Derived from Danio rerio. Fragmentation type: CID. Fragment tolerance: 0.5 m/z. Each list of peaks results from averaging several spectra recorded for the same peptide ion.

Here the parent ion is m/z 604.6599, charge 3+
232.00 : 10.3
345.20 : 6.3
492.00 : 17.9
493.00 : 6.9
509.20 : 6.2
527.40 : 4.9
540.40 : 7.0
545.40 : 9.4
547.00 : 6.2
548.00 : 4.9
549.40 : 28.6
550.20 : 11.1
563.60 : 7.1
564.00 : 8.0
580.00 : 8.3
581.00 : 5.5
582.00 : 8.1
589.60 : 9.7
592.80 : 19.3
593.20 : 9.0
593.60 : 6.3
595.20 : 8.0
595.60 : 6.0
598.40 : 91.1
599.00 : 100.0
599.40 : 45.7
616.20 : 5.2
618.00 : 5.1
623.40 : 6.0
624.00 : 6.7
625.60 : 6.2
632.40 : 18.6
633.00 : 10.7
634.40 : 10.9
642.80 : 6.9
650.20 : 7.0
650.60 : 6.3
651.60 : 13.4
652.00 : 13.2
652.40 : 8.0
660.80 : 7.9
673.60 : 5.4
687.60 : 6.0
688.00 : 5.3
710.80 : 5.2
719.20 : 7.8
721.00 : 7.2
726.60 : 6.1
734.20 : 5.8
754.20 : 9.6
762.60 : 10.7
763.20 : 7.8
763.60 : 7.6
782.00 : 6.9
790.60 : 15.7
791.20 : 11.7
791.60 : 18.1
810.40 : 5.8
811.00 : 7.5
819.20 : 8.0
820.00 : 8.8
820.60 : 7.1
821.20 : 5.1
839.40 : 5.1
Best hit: SSISGLAATVFGATGFLGR
Chance of being right: 99%
Also possible: n/a
PTMs: none; Elemental formula: C81H130N22O25; Bonds covered: 6 of 18; Order not fixed by the main ion series: S1-L6, A8-A13, G15-F16, G18-R19
Matched peaks: {"y(2)": 232.00, "y(3)": 345.20, "b(6)": 545.40, "y(5)": 549.40, "b(13)^2": 582.00, "b(7)": 616.20, "b(14)^2 or y(6)-H2O": 632.40, "y(13)^2": 634.40, "y(6)": 650.20, "b(15)-H2O^2": 652.00, "b(17)^2": 791.20}